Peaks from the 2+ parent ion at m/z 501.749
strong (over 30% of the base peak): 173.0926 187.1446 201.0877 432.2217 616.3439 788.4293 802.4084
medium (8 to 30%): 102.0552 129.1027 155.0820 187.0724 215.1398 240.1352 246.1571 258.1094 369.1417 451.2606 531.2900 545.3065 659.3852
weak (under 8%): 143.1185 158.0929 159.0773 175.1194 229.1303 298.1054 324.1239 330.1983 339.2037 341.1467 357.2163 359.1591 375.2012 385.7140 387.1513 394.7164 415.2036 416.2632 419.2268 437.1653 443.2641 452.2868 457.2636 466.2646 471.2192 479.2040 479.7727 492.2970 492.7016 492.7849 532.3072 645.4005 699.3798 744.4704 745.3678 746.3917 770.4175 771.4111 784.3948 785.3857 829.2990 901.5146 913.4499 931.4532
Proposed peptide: AEGEAIGEAR - secure
Theoretical neutral mass: 1001.4778 Da | Neutral mass: 1001.483 Da | Residues the ladder does not order: none
Identified fragments: 102.0552 imm. E, 158.0929 y1-NH3, 159.0773 int(EG-CO), 173.0926 a2, 175.1194 y1, 187.0724 int(EG), 201.0877 b2, 229.1303 y2-NH3, 246.1571 y2, 258.1094 b3, 359.1591 a4, 369.1417 b4-H2O, 375.2012 y3, 387.1513 b4, 432.2217 y4, 545.3065 y5, 616.3439 y6, 784.3948 y8-H2O, 785.3857 y8-NH3, 802.4084 y8, 931.4532 y9

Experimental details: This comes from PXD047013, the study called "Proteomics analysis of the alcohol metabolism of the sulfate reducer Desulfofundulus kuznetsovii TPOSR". Species sampled: Desulfofundulus sp. TPOSR. Sample details: strain: TPOSR (DSM 110707); genome: GCF_011393055.1; material: cells; treatment: lactate (20 mM) as electron donor; time: mid-exponential phase. Proteins were proteolysed with trypsin. Measured on Orbitrap Exploris 480 (HCD).